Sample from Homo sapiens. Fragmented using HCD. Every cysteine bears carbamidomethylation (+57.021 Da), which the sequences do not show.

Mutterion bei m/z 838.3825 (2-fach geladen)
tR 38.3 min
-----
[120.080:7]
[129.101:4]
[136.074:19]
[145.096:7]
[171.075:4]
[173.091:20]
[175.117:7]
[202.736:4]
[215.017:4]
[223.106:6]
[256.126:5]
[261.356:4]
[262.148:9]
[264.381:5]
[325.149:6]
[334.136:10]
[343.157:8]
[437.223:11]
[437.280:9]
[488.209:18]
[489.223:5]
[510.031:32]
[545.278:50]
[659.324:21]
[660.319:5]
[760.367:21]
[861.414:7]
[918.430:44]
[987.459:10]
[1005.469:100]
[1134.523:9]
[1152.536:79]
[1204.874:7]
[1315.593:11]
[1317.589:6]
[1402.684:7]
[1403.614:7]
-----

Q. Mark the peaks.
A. 175.12 -> y1 +R, 262.15 -> y2 +S, 545.28 -> y4 +PW, 659.32 -> y5 +N, 760.37 -> y6 +T, 861.41 -> y7 +T, 918.43 -> y8 +G, 1005.47 -> y9 +S, 1152.54 -> y10 +F, 1315.59 -> y11 +Y, 173.09 -> b2 +TA, 987.46 -> y9-H2O, 1134.52 -> y10-H2O, 256.13 -> b3-H2O, 343.16 -> b4-H2O, 145.10 -> a2, 120.08 -> F immonium, 136.07 -> Y immonium

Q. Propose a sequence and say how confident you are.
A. TATSYFSGTTNPWSR
Probability: 0.99
Other contenders: none

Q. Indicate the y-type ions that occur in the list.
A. y1, y2, y4, y5, y6, y7, y8, y9, y10 and y11.